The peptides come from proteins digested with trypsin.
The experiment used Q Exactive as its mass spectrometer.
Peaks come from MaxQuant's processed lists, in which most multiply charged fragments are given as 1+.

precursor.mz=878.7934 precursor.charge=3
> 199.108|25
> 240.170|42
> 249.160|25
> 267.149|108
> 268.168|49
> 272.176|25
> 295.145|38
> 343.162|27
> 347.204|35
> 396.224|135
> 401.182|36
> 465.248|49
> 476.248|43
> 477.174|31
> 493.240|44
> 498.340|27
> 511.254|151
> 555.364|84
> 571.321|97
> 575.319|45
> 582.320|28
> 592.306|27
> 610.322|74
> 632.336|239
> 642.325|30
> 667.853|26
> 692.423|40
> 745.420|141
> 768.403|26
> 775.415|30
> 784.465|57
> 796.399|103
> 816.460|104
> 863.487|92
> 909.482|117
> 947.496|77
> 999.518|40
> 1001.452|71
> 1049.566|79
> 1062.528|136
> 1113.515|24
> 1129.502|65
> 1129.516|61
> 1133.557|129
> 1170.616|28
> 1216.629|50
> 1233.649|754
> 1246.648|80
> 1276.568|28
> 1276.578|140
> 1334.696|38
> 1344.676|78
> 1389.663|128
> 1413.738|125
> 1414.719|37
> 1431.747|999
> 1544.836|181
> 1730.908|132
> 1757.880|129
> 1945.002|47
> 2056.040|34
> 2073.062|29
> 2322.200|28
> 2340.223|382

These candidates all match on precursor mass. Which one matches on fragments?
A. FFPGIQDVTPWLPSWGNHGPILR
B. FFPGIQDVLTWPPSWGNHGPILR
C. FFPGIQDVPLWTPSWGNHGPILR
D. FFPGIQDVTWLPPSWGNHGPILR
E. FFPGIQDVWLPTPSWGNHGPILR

E

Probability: 0.99
What each peak is:
- 1431.747: y13
- 1233.649: y11
- 2340.223: y21
- 1544.836: y14
- 511.254: PGIQD internal
- 396.224: PGIQ internal
- 1730.908: y15
- 1413.738: y13-H2O
- 267.149: a2
- 863.487: y8
- 555.364: y5
- 1049.566: y9
- 610.322: PGIQDV internal
- 1216.629: y11-NH3
- 1945.002: y17
- 692.423: y6
- 1334.696: y12
- 295.145: b2
- 1414.719: y13-NH3
- 401.182: DVW internal
- 2056.040: y18-NH3
- 2073.062: y18
- 2322.200: y21-H2O
- 1170.616: y21²⁺
- 343.162: QDV internal
- 498.340: y4
- 667.853: y12²⁺
- 199.108: PT internal